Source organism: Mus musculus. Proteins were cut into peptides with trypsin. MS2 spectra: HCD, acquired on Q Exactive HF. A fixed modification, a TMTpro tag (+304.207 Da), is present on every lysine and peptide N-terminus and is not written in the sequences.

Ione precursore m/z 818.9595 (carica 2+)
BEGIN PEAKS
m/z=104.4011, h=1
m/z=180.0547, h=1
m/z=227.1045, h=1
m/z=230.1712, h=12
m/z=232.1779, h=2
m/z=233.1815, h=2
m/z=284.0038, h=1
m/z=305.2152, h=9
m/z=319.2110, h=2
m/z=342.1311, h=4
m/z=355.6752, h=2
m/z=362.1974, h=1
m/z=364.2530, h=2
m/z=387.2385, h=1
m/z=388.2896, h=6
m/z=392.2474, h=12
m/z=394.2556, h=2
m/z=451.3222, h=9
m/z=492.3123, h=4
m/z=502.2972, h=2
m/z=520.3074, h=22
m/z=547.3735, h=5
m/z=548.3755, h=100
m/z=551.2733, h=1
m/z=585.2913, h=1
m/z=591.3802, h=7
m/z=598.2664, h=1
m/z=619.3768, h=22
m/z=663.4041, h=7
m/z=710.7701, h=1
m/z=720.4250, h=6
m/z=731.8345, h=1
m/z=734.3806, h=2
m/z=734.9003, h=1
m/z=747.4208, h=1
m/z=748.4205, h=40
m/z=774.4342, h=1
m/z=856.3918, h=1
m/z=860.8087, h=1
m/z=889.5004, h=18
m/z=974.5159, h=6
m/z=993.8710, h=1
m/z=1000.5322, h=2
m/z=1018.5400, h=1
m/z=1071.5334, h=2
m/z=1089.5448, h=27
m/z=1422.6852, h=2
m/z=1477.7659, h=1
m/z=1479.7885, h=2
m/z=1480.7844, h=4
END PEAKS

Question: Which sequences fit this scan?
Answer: {"SQVEPEDPK": "99%"}

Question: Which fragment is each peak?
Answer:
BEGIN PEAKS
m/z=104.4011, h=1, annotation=?
m/z=180.0547, h=1, annotation=?
m/z=227.1045, h=1, annotation=EP internal
m/z=230.1712, h=12, annotation=?
m/z=232.1779, h=2, annotation=?
m/z=233.1815, h=2, annotation=?
m/z=284.0038, h=1, annotation=?
m/z=305.2152, h=9, annotation=intact tag
m/z=319.2110, h=2, annotation=?
m/z=342.1311, h=4, annotation=PED internal
m/z=355.6752, h=2, annotation=?
m/z=362.1974, h=1, annotation=?
m/z=364.2530, h=2, annotation=a1+
m/z=387.2385, h=1, annotation=?
m/z=388.2896, h=6, annotation=?
m/z=392.2474, h=12, annotation=b1+
m/z=394.2556, h=2, annotation=?
m/z=451.3222, h=9, annotation=y1+
m/z=492.3123, h=4, annotation=a2+
m/z=502.2972, h=2, annotation=b2-H2O+
m/z=520.3074, h=22, annotation=b2+
m/z=547.3735, h=5, annotation=?
m/z=548.3755, h=100, annotation=y2+
m/z=551.2733, h=1, annotation=?
m/z=585.2913, h=1, annotation=?
m/z=591.3802, h=7, annotation=a3+
m/z=598.2664, h=1, annotation=?
m/z=619.3768, h=22, annotation=b3+
m/z=663.4041, h=7, annotation=y3+
m/z=710.7701, h=1, annotation=?
m/z=720.4250, h=6, annotation=a4+
m/z=731.8345, h=1, annotation=?
m/z=734.3806, h=2, annotation=?
m/z=734.9003, h=1, annotation=?
m/z=747.4208, h=1, annotation=?
m/z=748.4205, h=40, annotation=b4+
m/z=774.4342, h=1, annotation=y4-H2O+
m/z=856.3918, h=1, annotation=?
m/z=860.8087, h=1, annotation=?
m/z=889.5004, h=18, annotation=y5+
m/z=974.5159, h=6, annotation=b6+
m/z=993.8710, h=1, annotation=?
m/z=1000.5322, h=2, annotation=y6-H2O+
m/z=1018.5400, h=1, annotation=y6+
m/z=1071.5334, h=2, annotation=b7-H2O+
m/z=1089.5448, h=27, annotation=b7+
m/z=1422.6852, h=2, annotation=?
m/z=1477.7659, h=1, annotation=?
m/z=1479.7885, h=2, annotation=?
m/z=1480.7844, h=4, annotation=?
END PEAKS